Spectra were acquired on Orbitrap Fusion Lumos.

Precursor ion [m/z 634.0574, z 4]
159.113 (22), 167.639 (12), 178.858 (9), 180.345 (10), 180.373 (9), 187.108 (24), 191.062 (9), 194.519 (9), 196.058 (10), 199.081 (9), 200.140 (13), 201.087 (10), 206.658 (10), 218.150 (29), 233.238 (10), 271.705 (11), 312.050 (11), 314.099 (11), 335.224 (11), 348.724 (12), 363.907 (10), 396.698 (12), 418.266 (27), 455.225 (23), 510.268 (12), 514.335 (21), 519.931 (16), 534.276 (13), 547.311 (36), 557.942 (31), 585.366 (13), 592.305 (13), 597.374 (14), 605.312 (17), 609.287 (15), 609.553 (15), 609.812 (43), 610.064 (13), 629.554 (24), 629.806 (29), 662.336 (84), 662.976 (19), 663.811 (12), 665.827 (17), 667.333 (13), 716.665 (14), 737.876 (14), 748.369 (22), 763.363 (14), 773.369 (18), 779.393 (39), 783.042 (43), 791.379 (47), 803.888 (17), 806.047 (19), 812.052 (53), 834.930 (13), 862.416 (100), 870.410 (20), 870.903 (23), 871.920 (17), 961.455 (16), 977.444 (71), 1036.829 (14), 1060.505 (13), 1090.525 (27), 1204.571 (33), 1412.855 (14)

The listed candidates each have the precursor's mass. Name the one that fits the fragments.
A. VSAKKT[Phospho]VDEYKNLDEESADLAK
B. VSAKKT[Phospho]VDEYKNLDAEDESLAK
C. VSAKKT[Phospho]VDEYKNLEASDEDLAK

VSAKKT[Phospho]VDEYKNLDAEDESLAK, candidate B. Matched b and y ion counts: 14 for A, 20 for B and 12 for C.

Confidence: 0.90
Other contenders: VS[Phospho]AKKTVDEYKNLDAEDESLAK (confidence 0.05)
Peak assignments, taking the likeliest candidate: 862.416 [y8] | 662.336 [y6] | 977.444 [y9] | 812.052 [y21(3+)] | 791.379 [y7] | 783.042 [y20(3+)] | 547.311 [y5] | 1204.571 [y11] | 557.942 [b14(3+)] | 218.150 [y2] | 629.806 [precursor-NH3(4+)] | 1090.525 [y10] | 418.266 [y4] | 629.554 [precursor-H2O(4+)] | 187.108 [b2] | 870.903 [y15(2+)+i] | 455.225 [b8(2+)] | 748.369 [y13(2+)] | 159.113 [a2] | 514.335 [b5] | 870.410 [y15(2+)] | 662.976 [b17(3+)] | 773.369 [y7-H2O] | 803.888 [y14-H2O(2+)] | 871.920 [b15(2+)] | 961.455 [y17-H3PO4(2+)] | 609.287 [y21(4+)] | 716.665 [y18(3+)] | 597.374 [b6-H3PO4] | 200.140 [y2-H2O] | 348.724 [b7-H3PO4(2+)] | 201.087 [internal AE]